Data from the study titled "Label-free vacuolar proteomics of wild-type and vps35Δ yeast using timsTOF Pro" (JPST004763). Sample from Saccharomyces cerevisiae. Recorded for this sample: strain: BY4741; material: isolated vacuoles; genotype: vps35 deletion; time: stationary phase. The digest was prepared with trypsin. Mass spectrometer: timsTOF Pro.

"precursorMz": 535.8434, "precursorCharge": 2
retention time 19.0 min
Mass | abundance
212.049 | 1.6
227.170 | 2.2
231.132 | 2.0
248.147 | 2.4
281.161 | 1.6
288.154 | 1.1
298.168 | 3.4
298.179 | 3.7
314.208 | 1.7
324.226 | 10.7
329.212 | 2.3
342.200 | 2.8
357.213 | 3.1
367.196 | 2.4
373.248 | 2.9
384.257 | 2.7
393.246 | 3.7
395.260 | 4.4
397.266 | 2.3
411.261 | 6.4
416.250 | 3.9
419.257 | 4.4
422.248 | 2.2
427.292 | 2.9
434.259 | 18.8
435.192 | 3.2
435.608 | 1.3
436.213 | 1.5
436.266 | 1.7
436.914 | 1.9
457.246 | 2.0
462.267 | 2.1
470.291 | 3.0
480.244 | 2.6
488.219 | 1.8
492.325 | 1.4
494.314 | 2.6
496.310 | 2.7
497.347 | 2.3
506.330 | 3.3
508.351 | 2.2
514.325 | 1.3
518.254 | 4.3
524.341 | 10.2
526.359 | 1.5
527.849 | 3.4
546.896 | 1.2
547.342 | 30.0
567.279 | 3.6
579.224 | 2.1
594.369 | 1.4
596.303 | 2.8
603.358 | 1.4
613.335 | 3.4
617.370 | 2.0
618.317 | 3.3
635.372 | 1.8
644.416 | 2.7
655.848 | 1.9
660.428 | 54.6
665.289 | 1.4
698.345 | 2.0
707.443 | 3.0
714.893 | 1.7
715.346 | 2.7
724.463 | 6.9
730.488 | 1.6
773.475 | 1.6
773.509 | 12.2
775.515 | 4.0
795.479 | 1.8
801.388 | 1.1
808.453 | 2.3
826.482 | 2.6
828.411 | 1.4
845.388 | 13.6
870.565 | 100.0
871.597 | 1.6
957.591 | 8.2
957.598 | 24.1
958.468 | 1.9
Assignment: ISPILISVTK
Probability correct: 0.99
Modifications: none
Share of listed intensity explained: 66%
Protein: Sporulation protein RMD8 (RMD8, P43620)
Residues: 523-532
Taxon: Saccharomyces cerevisiae
Stretches of unproven order: V8-K10
Fragment matches: y2-NH3 = 231.132, int. SVT = 288.154, b3 = 298.179, int. LIS = 314.208, int. PIL = 324.226, y3-H2O = 329.212, b4-H2O = 393.246, b4 = 411.261, y4-H2O = 416.250, int. ILIS = 427.292, y4 = 434.259, y9-H2O++ = 470.291, b5-H2O = 506.330, b5 = 524.341, y5 = 547.342, y6 = 660.428, b7 = 724.463, y7 = 773.509, y8 = 870.565, y9 = 957.598